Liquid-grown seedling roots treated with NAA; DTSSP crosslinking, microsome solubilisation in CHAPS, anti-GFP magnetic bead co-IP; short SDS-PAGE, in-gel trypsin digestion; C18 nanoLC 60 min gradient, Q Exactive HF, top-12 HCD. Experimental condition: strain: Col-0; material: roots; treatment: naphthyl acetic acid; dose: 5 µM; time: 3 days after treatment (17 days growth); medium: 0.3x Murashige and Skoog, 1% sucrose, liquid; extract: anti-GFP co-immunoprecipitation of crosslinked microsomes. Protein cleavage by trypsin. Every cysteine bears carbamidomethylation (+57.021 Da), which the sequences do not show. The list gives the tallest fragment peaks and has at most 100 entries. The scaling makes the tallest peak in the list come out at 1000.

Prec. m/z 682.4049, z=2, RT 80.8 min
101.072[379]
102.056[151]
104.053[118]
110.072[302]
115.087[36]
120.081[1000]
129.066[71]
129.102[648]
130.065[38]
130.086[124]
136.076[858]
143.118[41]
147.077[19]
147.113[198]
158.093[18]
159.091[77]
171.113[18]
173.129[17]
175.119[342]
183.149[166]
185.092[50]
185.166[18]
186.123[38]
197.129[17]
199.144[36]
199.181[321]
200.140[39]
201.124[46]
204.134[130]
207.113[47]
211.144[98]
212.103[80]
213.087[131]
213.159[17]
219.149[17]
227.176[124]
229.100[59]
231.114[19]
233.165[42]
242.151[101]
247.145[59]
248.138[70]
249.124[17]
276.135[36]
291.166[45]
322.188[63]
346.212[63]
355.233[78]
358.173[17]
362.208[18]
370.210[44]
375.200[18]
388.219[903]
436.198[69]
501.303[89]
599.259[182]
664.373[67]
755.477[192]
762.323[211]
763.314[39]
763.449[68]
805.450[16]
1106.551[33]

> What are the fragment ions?
y1 at 147.113; y2 at 204.134; y3 at 291.166; y4 at 388.219; y5 at 501.303; y6 at 664.373; b2 at 227.176; b3 at 355.233; y1-H2O at 129.102; y1-NH3 at 130.086; y2-H2O at 186.123; y4-H2O at 370.210; a2 at 199.181; internal IP-CO at 183.149; internal PS at 185.092; internal VV at 199.144; internal IP at 211.144; internal FV-CO at 219.149; internal LQ at 242.151; internal FV at 247.145; internal QF-CO at 248.138; internal QF at 276.135; internal FVV at 346.212; internal VVY at 362.208; internal QFV at 375.200; imm Q at 101.072; imm F at 120.081; imm Y at 136.076

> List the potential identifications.
ILQFVVYIPSGK [firm, 99%]

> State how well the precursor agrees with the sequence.
The theoretical m/z is 682.4028, which gives an error of +3.0 ppm.

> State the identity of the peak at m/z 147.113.
The peak at m/z 147.113 is the ion y1, which here means the last residue (K), charge 1+.

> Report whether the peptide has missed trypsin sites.
No missed cleavages.